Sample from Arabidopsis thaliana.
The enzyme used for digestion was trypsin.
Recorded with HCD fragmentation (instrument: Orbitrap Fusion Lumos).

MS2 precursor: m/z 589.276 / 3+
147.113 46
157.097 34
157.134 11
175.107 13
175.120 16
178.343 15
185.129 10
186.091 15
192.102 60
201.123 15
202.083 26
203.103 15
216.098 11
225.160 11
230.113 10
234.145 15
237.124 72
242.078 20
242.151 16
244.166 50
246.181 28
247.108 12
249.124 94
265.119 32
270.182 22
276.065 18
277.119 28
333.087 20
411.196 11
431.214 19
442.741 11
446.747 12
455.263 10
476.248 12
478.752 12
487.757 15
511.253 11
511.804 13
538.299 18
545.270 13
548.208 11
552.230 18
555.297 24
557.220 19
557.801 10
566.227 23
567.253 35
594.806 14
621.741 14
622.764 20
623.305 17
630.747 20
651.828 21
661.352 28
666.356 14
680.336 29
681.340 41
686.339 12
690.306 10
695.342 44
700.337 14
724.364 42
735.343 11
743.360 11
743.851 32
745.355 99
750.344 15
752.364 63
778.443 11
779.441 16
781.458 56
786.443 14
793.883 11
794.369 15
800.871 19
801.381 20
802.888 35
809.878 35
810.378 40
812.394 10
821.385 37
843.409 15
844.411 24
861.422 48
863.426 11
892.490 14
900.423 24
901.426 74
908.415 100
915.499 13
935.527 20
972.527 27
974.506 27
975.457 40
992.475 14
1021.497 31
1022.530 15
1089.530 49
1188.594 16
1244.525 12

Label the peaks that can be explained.
147.113 [y1 +K], 246.181 [y2 +V], 778.443 [y7], 915.499 [y8 +H], 972.527 [y9 +G], 555.297 [y10++ +H], 745.355 [y13++ +GC[Carbamidomethyl]Y], 809.878 [y14++ +E], 277.119 [b2 +FE], 630.747 [b11++], 800.871 [y14-H2O++], 621.741 [b11-H2O++], 249.124 [a2], 810.378 [y14++ M+1]

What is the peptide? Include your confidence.
FEGC[Carbamidomethyl]YHGHANSFLVK (99%)
Another precursor seems to contribute: DC[Carbamidomethyl]GYIYNDR, 2+, precursor 588.24. Ions: 175.120 [y1], 276.065 [b2], 333.087 [b3], 567.253 [y4], 680.336 [y5], 900.423 [y7]